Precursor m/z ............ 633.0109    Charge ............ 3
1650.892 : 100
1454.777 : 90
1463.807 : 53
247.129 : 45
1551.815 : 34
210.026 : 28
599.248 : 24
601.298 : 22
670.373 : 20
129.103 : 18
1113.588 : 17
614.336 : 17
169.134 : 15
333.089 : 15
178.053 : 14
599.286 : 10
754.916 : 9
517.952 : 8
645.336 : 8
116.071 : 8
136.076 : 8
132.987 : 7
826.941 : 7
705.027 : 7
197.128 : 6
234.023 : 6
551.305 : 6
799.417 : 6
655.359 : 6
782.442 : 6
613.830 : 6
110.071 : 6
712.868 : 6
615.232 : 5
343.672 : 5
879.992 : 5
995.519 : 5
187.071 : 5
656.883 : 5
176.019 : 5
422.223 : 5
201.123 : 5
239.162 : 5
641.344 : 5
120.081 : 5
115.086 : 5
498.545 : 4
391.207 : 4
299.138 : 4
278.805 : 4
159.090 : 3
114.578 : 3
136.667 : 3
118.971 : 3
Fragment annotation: y2 +LD 247.129, y12^2 656.883, b2^2 +AR 114.578, b4 +GH 422.223, b6^2 +YT 343.672, b7 +I 799.417, b10 +GKE 1113.588, b11^2 +I 613.830, b12^2 +I 670.373, b13 +D 1454.777, b14 +P 1551.815, b15 +V 1650.892, y15-NH3^2 826.941, b7-H2O^2 391.207, int. PV-CO 169.134, int. PV 197.128, imm H 110.071, imm Y 136.076
Ranking:
  ARGHYTIGKEIIDPVLD	99%
Chemical formula: C85H137N23O26
Calculated monoisotopic mass: 1896.0105 Da
Precursor error: +0.2 ppm
Matched intensity: 52%
Bonds covered: 11 of 16
Protein match: Tubulin alpha-4A chain (TUBA4A, P68366)
Species: Homo sapiens
Measured neutral mass: 1896.011 Da
Residues whose order the peaks leave open: A1-R2, G3-H4, G8-E10, L16-D17

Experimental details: The sample was obtained from Homo sapiens. Sample conditions: material: blood plasma; extract: acetonitrile precipitation and HLB solid-phase extraction (peptides). Which protease was used? None; the peptides were measured undigested. The instrument in this experiment was Q Exactive.